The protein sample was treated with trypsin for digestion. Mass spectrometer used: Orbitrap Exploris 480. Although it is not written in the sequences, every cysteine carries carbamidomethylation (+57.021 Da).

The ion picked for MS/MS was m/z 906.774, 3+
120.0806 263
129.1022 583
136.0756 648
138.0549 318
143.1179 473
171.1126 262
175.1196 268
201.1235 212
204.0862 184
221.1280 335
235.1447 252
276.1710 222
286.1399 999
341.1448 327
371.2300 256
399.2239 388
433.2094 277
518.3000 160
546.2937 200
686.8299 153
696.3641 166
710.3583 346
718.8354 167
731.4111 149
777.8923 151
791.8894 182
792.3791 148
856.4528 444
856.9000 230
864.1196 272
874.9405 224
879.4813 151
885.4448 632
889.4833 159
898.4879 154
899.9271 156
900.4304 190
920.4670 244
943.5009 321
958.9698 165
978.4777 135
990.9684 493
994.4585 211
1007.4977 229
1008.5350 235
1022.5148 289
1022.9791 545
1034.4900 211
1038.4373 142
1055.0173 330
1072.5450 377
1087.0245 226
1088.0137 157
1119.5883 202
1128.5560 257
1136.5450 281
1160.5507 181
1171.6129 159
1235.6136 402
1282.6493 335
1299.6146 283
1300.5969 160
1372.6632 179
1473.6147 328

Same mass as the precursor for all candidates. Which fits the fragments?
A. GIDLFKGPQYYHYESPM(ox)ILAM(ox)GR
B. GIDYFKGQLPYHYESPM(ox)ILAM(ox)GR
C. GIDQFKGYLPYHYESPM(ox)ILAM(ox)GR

Which one? A, GIDLFKGPQYYHYESPM(ox)ILAM(ox)GR.

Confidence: high
Marked peaks: {"b3": 286.1399, "Y immonium": 136.0756, "parent-64^3+": 885.4448, "y17^2+": 1022.9791, "y17-64^2+": 990.9684, "a2": 143.1179, "y11-64": 1235.6136, "b4": 399.2239, "y10-64": 1072.5450, "b12^2+": 710.3583, "b11": 1282.6493, "y18-64^2+": 1055.0173, "y9-64": 943.5009, "y11": 1299.6146, "y10": 1136.5450, "y1": 175.1196, "F immonium": 120.0806, "b2": 171.1126, "y19-64^2+": 1128.5560, "a4": 371.2300, "y8": 920.4670, "y9": 1007.4977, "y18^2+": 1087.0245, "internal FK": 276.1710, "y16^2+": 994.4585, "b10": 1119.5883, "b5": 546.2937, "b15^2+ isotope": 900.4304, "b13^2+": 791.8894, "y19^2+": 1160.5507, "y12-64": 1372.6632, "y12^2+": 718.8354, "a5": 518.3000, "b15^2+": 899.9271, "b7": 731.4111}